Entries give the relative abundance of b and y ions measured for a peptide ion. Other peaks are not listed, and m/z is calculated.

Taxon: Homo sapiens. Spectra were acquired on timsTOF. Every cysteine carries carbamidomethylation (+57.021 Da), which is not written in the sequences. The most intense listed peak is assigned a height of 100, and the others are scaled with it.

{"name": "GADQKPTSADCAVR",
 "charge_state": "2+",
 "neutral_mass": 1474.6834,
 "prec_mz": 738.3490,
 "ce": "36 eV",
 "peaks": [[244.093, 68, "b3"], [505.255, 7, "y4"], [778.351, 30, "y7"], [976.452, 100, "y9"], [1301.579, 13, "b13"]]}

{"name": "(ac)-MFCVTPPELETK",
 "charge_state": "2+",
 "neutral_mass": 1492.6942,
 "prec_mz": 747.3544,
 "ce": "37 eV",
 "peaks": [[321.127, 31, "b2"], [377.203, 60, "y3"], [481.157, 32, "b3"], [490.287, 39, "y4"], [580.226, 14, "b4"], [619.330, 21, "y5"], [681.273, 100, "b5"], [716.383, 38, "y6"], [813.435, 78, "y7"], [914.483, 64, "y8"], [1013.551, 52, "y9"], [1173.582, 27, "y10"]]}

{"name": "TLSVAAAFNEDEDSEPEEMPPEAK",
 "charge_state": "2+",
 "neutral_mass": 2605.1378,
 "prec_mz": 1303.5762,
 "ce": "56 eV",
 "peaks": [[444.245, 92, "y4"], [472.277, 46, "b5"], [541.298, 100, "y5"], [672.339, 56, "y6"], [930.424, 33, "y8"], [1027.476, 30, "y9"]]}

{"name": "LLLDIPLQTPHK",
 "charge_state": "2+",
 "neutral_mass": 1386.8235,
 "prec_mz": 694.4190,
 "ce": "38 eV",
 "peaks": [[227.175, 17, "b2"], [340.259, 52, "b3"], [381.224, 79, "y3"], [455.286, 83, "b4"], [482.272, 50, "y4"], [568.370, 22, "b5"], [610.331, 58, "y5"], [723.415, 35, "y6"], [820.468, 100, "y7"], [933.552, 70, "y8"], [1048.579, 61, "y9"], [1161.663, 38, "y10"]]}

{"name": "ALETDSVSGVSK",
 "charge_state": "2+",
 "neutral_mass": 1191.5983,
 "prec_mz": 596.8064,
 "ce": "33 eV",
 "peaks": [[314.171, 19, "b3"], [390.235, 43, "y4"], [415.219, 42, "b4"], [477.267, 90, "y5"], [576.335, 68, "y6"], [663.367, 100, "y7"], [778.394, 60, "y8"], [860.400, 58, "b9"], [879.442, 57, "y9"], [1008.484, 94, "y10"]]}

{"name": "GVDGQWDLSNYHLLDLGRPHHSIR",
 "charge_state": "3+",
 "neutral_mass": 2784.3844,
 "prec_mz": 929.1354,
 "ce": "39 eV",
 "peaks": [[272.124, 39, "b3"], [329.146, 44, "b4"], [457.204, 73, "b5"], [536.810, 86, "y9++"], [594.323, 77, "y10++"], [643.283, 100, "b6"], [746.406, 93, "y6"], [758.310, 70, "b7"], [775.937, 90, "y13++"], [857.468, 35, "y14++"], [871.394, 29, "b8"], [958.427, 59, "b9"], [1014.548, 78, "y17++"], [1072.061, 21, "y18++"], [1072.612, 77, "y9"], [1165.101, 56, "y19++"], [1257.641, 43, "y21++"], [1315.155, 59, "y22++"]]}

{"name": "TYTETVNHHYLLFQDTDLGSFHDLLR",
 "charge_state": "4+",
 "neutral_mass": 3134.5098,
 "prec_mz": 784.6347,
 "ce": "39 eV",
 "peaks": [[265.118, 45, "b2"], [327.190, 22, "y5++"], [366.166, 22, "b3"], [400.724, 25, "y6++"], [401.287, 94, "y3"], [444.240, 54, "y7++"], [472.751, 49, "y8++"], [473.717, 30, "b8++"], [495.209, 31, "b4"], [516.314, 50, "y4"], [529.293, 61, "y9++"], [542.246, 27, "b9++"], [586.807, 25, "y10++"], [596.256, 25, "b5"], [623.778, 52, "b10++"], [637.330, 26, "y11++"], [653.373, 76, "y5"], [680.320, 15, "b11++"], [694.844, 23, "y12++"], [695.325, 31, "b6"], [736.862, 11, "b12++"], [758.873, 41, "y13++"], [800.441, 32, "y6"], [810.396, 14, "b13++"], [832.407, 100, "y14++"], [874.426, 14, "b14++"], [887.473, 29, "y7"], [888.949, 20, "y15++"], [931.939, 27, "b15++"], [944.495, 35, "y8"], [945.491, 33, "y16++"], [946.427, 9, "b8"], [982.463, 9, "b16++"], [1027.023, 28, "y17++"], [1039.976, 18, "b17++"], [1057.579, 4, "y9"], [1083.485, 8, "b9"], [1095.553, 9, "y18++"], [1096.518, 13, "b18++"], [1172.606, 10, "y10"], [1246.549, 23, "b10"], [1273.654, 11, "y11"], [1359.633, 12, "b11"], [1388.680, 4, "y12"]]}

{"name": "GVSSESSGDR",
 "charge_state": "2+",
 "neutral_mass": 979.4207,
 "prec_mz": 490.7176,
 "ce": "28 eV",
 "peaks": [[347.167, 42, "y3"], [434.199, 54, "y4"], [460.204, 59, "b5"], [521.231, 74, "y5"], [650.274, 55, "y6"], [737.306, 65, "y7"], [806.316, 56, "b9"], [824.338, 100, "y8"]]}

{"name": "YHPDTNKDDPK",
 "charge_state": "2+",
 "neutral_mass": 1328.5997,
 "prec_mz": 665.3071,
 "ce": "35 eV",
 "peaks": [[301.130, 73, "b2"], [728.300, 29, "b6"], [817.405, 100, "y7"], [1029.485, 61, "y9"], [1086.449, 68, "b9"]]}

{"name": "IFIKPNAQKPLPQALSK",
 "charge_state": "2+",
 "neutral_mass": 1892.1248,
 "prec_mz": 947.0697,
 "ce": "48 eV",
 "peaks": [[261.160, 32, "b2"], [502.339, 100, "b4"], [546.325, 76, "y5"], [643.377, 59, "y6"], [853.514, 100, "y8"], [1250.762, 27, "b11"]]}

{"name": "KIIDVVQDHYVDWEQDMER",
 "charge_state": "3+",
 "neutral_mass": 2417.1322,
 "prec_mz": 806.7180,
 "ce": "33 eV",
 "peaks": [[435.202, 37, "y3"], [470.297, 38, "b4"], [497.208, 39, "y7++"], [524.793, 42, "b9++"], [550.229, 66, "y4"], [655.859, 54, "b11++"], [678.288, 51, "y5"], [713.372, 47, "b12++"], [807.330, 17, "y6"], [925.394, 57, "y14++"], [992.476, 23, "b16++"], [993.409, 7, "y7"], [1048.579, 56, "b9"], [1108.436, 24, "y8"], [1122.518, 25, "b18++"], [1145.526, 34, "y18++"], [1207.505, 100, "y9"]]}

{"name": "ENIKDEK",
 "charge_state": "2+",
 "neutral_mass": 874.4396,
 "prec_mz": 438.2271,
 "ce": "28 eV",
 "peaks": [[276.155, 100, "y2"], [391.182, 76, "y3"], [519.277, 67, "y4"], [600.299, 82, "b5"], [632.361, 43, "y5"], [729.341, 61, "b6"], [746.404, 37, "y6"]]}

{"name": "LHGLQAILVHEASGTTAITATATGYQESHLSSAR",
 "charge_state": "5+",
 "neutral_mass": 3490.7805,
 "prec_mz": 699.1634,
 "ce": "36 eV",
 "peaks": [[251.150, 65, "b2"], [443.723, 52, "y8++"], [541.827, 72, "b10++"], [589.283, 7, "y10++"], [668.318, 52, "y12++"], [670.363, 45, "y6"], [703.837, 73, "y13++"], [713.894, 27, "b14++"], [754.360, 40, "y14++"], [757.395, 31, "y7"], [789.879, 100, "y15++"], [840.403, 40, "y16++"], [886.438, 39, "y8"], [957.526, 54, "b19++"]]}